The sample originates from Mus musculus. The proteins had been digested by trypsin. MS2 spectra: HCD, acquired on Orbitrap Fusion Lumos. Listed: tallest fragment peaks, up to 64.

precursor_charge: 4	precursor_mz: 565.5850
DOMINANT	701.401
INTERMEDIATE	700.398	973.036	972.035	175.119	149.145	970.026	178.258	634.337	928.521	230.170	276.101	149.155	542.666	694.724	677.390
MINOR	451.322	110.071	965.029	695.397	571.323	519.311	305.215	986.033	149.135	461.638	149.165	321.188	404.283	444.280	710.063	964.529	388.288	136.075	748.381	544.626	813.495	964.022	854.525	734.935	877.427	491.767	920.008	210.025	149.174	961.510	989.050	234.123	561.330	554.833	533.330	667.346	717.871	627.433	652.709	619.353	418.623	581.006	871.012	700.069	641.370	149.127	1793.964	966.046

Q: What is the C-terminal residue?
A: R = arginine.

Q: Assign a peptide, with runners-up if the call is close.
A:
1. [+304.2071]-VDDNEETIK[+304.2071]K[+304.2071]R, 99%

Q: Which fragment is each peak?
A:
175.119,y1
627.433,y5++
418.623,y5+++
461.638,y6+++
813.495,y8++
542.666,y8+++
871.012,y9++
581.006,y9+++
928.521,y10++
619.353,y10+++
404.283,b1
519.311,b2
634.337,b3
748.381,b4
877.427,b5
920.008,y10-NH3++
561.330,precursor-NH3++++
305.215,cleaved tag

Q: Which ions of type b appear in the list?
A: b1, b2, b3, b4 and b5.